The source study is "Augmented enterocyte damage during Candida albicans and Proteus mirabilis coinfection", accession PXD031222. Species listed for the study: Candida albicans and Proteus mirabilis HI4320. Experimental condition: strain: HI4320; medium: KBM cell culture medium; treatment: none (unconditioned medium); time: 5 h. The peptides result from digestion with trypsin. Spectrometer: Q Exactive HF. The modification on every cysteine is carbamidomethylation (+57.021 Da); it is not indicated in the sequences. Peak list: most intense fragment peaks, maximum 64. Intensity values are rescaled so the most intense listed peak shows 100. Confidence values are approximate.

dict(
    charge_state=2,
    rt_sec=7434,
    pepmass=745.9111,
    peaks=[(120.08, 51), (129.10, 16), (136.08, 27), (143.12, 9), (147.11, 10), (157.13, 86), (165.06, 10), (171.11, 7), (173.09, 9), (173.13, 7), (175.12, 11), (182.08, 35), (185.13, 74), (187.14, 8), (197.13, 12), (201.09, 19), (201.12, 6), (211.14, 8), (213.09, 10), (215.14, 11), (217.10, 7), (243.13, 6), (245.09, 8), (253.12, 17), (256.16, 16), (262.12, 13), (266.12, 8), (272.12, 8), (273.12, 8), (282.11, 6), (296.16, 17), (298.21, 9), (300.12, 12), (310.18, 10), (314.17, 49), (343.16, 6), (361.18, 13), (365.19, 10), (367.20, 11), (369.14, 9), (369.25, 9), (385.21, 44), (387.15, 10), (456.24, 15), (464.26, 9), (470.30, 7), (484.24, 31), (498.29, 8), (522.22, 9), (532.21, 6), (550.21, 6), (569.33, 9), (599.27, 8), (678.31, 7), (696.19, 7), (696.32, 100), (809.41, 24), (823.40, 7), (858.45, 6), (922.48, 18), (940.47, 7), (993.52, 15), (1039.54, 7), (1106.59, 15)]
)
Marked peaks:
ion	m/z
y1	147.11
y2	310.18
y4	484.24
y5	599.27
y6	696.32
y7	809.41
y8	922.48
y9	993.52
y10	1106.59
b2	185.13
b3	314.17
b4	385.21
b5	498.29
b6	569.33
y1-H2O	129.10
y6-H2O	678.31
b3-H2O	296.16
b4-H2O	367.20
a2	157.13
a5	470.30
internal EA-CO	173.09
internal EA	201.09
internal IP	211.14
internal PD	213.09
internal IE-CO	215.14
internal IE	243.13
internal ALA	256.16
internal PDS-H2O	282.11
internal LAI	298.21
internal PDS	300.12
internal ALAI	369.25
internal PDSS	387.15
internal PDSSY	550.21
immonium Y	136.08
Peptide matches: {"AIEALAIIPDSSYK": "secure, 99%"}
Modifications: none
Formula: C68H111N15O22
Species: Proteus mirabilis
Order not shown by the fragments: A1-I2